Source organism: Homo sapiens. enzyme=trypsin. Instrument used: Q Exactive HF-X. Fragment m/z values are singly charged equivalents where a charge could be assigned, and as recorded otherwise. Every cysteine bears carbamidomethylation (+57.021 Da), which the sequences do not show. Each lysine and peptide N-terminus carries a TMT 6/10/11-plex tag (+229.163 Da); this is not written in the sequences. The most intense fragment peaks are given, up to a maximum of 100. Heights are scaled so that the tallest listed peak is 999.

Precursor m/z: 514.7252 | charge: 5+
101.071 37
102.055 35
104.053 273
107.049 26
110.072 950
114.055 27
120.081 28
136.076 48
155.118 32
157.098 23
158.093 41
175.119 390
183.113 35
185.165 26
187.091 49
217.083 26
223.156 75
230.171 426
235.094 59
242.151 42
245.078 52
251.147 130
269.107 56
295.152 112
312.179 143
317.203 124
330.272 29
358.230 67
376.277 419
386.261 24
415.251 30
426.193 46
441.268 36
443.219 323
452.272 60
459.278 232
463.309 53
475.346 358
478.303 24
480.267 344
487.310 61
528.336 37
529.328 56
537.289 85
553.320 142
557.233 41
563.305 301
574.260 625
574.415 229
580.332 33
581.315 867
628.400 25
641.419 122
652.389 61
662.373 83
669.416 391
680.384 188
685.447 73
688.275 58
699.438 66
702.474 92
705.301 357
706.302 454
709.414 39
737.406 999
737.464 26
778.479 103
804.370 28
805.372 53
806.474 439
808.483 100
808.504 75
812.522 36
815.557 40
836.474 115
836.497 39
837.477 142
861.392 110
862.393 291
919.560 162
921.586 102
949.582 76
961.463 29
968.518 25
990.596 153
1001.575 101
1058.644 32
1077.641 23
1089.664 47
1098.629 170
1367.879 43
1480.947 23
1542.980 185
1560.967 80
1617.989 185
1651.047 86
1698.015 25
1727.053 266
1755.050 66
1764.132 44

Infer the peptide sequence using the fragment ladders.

The precursor at m/z 514.7252, charge 5+, has a neutral mass of 2568.590 Da.

From a start of water plus a proton (19.018), the y ions read from the C-terminal end:
y1 376.277: +357.259 = K(+229.16)
y2 475.346: +99.069 = V
y3 574.415: +99.069 = V
y4 702.474: +128.059 = Q
y5 815.557: +113.083 = L/I
y ion 1480.947: +665.390 = residues left unassigned
y ion 1651.047: +170.100 = a gap that fits A + V, or G + L/I (order open)
y ion 1764.132: +113.085 = L/I
Last y ion to MH+: 805.46 = residues left unassigned

The b series is read from the N-terminus and starts from a proton (1.007):
b1 358.230: +357.223 = Q with the terminal +229.16
b2 459.278: +101.048 = T
b4 669.416: +210.138 = a gap that fits L/I + P (order open)
b5 806.474: +137.058 = H
b6 919.560: +113.086 = L/I
b7 990.596: +71.036 = A
b8 1089.664: +99.068 = V
b10 1560.967: +471.303 = a gap that fits K(+229.16) + N (order open)
b11 1617.989: +57.022 = G
b12 1755.050: +137.061 = H

Partial sequence: QT<gap 210.138>HLAV<gap 471.303>GHLQVVK. Leu and Ile weigh the same, so both are written L.

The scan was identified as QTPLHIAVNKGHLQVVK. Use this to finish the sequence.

Gap 210.138 -> PL (210.137)
Gap 471.303 -> NK[+229.1629] (471.301)
Whole peptide: calculated 2568.584 Da, measured 2568.590.

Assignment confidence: very strong, 99%
Peak annotations: imm(H) = 110.072, b5 = 806.474, intact tag = 230.171, y1 = 376.277, b4 = 669.416, y2 = 475.346, a12 = 1727.053, b2 = 459.278, y3 = 574.415, b11 = 1617.989, b6 = 919.560, b7 = 990.596, a4 = 641.419, a5 = 778.479, y4 = 702.474, y11 = 1651.047, b10 = 1560.967, y4-NH3 = 685.447, b1 = 358.230, b12 = 1755.050, b4-NH3 = 652.389, int. NKG = 529.328, b8 = 1089.664, y12 = 1764.132, y5 = 815.557, imm(Q) = 101.071, a3 = 528.336, b2-H2O = 441.268, int. VNKG = 628.400, y9 = 1480.947